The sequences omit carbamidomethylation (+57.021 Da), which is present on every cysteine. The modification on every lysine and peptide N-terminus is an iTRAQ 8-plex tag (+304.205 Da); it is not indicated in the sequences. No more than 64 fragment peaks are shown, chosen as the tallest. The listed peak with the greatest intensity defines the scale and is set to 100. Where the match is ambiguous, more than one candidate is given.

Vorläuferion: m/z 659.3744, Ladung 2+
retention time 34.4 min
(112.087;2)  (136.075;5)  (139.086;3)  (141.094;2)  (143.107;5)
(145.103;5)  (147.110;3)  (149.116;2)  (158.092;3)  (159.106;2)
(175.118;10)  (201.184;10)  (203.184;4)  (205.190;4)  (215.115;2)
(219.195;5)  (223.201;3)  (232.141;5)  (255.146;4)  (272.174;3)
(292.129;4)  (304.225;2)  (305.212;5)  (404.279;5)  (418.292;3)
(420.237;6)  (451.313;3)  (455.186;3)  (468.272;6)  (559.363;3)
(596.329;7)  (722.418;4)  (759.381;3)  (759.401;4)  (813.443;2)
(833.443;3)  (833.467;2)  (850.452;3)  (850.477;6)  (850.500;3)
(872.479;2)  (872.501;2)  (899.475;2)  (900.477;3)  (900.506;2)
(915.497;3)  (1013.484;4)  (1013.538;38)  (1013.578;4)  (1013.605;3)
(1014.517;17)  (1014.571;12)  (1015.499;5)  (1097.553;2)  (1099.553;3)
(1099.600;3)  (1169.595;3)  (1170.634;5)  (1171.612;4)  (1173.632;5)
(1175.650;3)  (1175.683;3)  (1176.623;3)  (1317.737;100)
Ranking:
1. YQYLLTGR (confidence 99%)
Calculated monoisotopic mass: 1316.7395 Da
Share of listed intensity explained: 43%
Residues the ladder does not order: L5-T6
Annotation:
175.12 → y_1 +R
232.14 → y_2 +G
559.36 → y_5 +LLT
722.42 → y_6 +Y
850.48 → y_7 +Q
468.27 → b_1 +Y
596.33 → b_2 +Q
759.40 → b_3 +Y
872.48 → b_4 +L
158.09 → y_1-NH3
215.12 → y_2-NH3
833.44 → y_7-NH3
1317.74 → prec
112.09 → immonium R-NH3
136.08 → immonium Y
305.21 → cleaved tag

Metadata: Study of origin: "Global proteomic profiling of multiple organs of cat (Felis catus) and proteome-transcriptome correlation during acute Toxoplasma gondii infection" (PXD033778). The sample material stems from Felis catus. Recorded for this sample: time: 7 days post-infection. Proteolysis was carried out with trypsin. Instrument = TripleTOF 5600.